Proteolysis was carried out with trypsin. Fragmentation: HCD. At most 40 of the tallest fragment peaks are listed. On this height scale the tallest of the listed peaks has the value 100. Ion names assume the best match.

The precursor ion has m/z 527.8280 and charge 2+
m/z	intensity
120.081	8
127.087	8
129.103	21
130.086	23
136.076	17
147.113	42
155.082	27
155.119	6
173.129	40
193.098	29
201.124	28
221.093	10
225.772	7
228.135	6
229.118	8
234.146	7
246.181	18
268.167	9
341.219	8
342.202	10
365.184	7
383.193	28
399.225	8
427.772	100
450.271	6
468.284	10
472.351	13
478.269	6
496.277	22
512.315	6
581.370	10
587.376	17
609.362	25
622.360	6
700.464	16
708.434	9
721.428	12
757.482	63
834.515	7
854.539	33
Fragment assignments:
- 147.113: y1+ +K
- 246.181: y2+ +V
- 472.351: y4+ +LL
- 587.376: y5+ +D
- 700.464: y6+ +I
- 757.482: y7+ +G
- 854.539: y8+ +P
- 427.772: y8++
- 201.124: b2+ +LS
- 468.284: b5+ +PGI
- 129.103: y1-H2O+
- 130.086: y1-NH3+
- 450.271: b5-H2O+
- 173.129: a2+
- 127.087: int. PG-CO
- 155.082: int. PG
- 229.118: int. ID
- 268.167: int. PGI
- 342.202: int. IDL
- 383.193: int. PGID
- 399.225: int. GIDL
- 496.277: int. PGIDL
- 609.362: int. PGIDLL
Leading candidate: LSPGIDLLVK
Confidence: high, 99%
Other possibilities: none close
Modified residues: none
Formula: C49H87N11O14
Calculated mass: 1053.6434 Da
Precursor error: -1.8 ppm
Share of listed intensity explained: 78%
Bonds covered: 7 of 9
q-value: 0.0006
Neutral mass: 1053.641 Da
Order not fixed by the main ion series: L1-S2